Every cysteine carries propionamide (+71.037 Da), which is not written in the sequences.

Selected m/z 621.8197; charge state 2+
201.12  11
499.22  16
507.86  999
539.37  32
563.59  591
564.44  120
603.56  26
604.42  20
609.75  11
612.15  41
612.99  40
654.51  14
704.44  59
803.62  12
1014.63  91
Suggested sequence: DIPNVSEEALR (0.90)
Formula: C52H87N15O20 | Calculated monoisotopic mass: 1241.6252 Da | Mass error: -0.3 ppm | Backbone bonds with an ion: 2 of 10 | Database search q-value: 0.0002 | Observed mass: 1241.625 Da
Annotated peaks:
201.12  11 a2
499.22  16 ?
507.86  999 y9^2
539.37  32 b5
563.59  591 ?
564.44  120 ?
603.56  26 ?
604.42  20 ?
609.75  11 ?
612.15  41 ?
612.99  40 ?
654.51  14 ?
704.44  59 y6
803.62  12 ?
1014.63  91 y9

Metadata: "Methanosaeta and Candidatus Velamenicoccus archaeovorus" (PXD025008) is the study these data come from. The sample: run type: fraction series; organism: Methanosaeta and Candidatus Velamenicoccus archaeovorus (enrichment culture); material: cells; medium: methanogenic medium with limonene as carbon source; extract: 10 000 S pellet (10kS cells); fraction: gel slice 04. Proteins were subjected to digestion with trypsin. Instrument and fragmentation method: LTQ Orbitrap Velos, CID. MS2 resolution: low (0.5 m/z tolerance).